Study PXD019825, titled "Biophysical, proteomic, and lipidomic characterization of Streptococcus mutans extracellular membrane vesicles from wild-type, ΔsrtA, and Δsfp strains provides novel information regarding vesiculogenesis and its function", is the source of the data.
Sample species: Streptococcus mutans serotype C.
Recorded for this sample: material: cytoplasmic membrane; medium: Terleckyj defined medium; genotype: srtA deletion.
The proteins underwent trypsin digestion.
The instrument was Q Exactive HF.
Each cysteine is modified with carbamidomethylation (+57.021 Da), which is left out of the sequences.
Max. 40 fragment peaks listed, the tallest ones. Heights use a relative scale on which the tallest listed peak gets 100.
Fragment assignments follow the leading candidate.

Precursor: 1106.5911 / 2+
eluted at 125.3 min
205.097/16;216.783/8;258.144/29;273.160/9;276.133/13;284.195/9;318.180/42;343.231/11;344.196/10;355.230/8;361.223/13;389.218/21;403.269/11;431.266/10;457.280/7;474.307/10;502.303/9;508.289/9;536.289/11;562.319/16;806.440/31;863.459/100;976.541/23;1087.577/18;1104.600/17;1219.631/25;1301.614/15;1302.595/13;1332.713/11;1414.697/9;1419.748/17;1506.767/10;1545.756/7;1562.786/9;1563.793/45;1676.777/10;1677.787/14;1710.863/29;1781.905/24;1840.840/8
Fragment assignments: y5 (562.319); y7 (806.440); y8 (863.459); y9 (976.541); y10 (1104.600); y11 (1219.631); y12 (1332.713); y13 (1419.748); y14 (1506.767); y15 (1563.793); y16 (1710.863); y17 (1781.905); b2 (205.097); b3 (318.180); b4 (431.266); b5 (502.303); y4-H2O (457.280); y10-NH3 (1087.577); a4 (403.269); a5 (474.307); internal AFG (276.133); internal GLI (284.195); internal IAFG (389.218)
Ranking:
* FGLIAFGSSLDQIGPFSQTVK, 99%
Formula: C103H158N24O30
Calculated mass: 2211.1576 Da
Mass error: +4.6 ppm
Bond coverage: 14 of 20
From protein: Glutamyl-tRNA(Gln) amidotransferase subunit A (gatA, Q8DSG5)
Residues: 199-219
Organism: Streptococcus mutans
Neutral mass: 2211.168 Da
Residues whose order the peaks leave open: F1-G2, P15-F16, S17-K21